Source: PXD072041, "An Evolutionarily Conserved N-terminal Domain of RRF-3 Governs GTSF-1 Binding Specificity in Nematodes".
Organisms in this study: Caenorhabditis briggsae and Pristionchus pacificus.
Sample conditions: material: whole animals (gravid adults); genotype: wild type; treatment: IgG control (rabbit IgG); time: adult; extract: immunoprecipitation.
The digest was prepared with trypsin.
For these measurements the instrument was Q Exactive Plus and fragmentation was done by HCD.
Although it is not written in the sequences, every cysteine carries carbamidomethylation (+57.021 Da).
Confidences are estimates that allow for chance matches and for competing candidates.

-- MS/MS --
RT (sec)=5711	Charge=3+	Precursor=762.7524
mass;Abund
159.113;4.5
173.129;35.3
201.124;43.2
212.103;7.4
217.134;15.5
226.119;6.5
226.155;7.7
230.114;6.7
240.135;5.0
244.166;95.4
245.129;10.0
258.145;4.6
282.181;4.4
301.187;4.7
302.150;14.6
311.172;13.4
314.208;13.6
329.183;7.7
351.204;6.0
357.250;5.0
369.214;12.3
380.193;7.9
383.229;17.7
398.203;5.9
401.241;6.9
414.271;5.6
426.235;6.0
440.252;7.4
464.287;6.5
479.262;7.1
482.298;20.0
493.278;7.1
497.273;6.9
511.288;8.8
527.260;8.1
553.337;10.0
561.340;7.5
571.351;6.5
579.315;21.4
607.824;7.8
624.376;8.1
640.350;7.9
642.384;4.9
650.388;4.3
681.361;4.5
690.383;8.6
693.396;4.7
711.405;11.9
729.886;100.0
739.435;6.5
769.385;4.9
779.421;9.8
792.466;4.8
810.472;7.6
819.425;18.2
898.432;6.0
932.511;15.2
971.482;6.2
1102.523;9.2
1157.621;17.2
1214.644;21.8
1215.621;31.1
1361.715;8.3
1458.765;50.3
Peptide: SLISVAASVPFGPQLEEFGIPK
Match confidence: near certain, 99%
Elemental formula: C107H168N24O31
Calculated monoisotopic mass: 2285.2307 Da
Error: +2.0 ppm
Intensity explained: 79%
Bond coverage: 17 of 21
Source protein: glucuronosyltransferase (WBGene00091933, A0A2A6CZ85)
Order not fixed by the main ion series: S1-L2, V5-A6, P13-Q14, P21-K22
Peak annotations: a2 at 173.13, b2 at 201.12, int(AAS-H2O) at 212.10, int(PF-CO) at 217.13, int(PQ) at 226.12, y2-H2O at 226.16, int(AAS) at 230.11, int(SVA-H2O) at 240.14, y2 at 244.17, int(PF) at 245.13, int(SVA) at 258.15, int(PFG) at 302.15, b3 at 314.21, int(SVAA) at 329.18, y3 at 357.25, b4-H2O at 383.23, b4 at 401.24, y4 at 414.27, b5-H2O at 482.30, int(PFGPQ) at 527.26, b6-H2O at 553.34, y5 at 561.34, b6 at 571.35, y10 2+ at 579.32, y11 2+ at 607.82, b7-H2O at 624.38, int(PFGPQL) at 640.35, b7 at 642.38, y12 2+ at 681.36, y6 at 690.38, b8-H2O at 711.41, y13 2+ at 729.89, y14 2+ at 779.42, b9-H2O at 810.47, y7 at 819.43, y8 at 932.51, y10 at 1157.62, y11 at 1214.64, y12 at 1361.72, y13 at 1458.77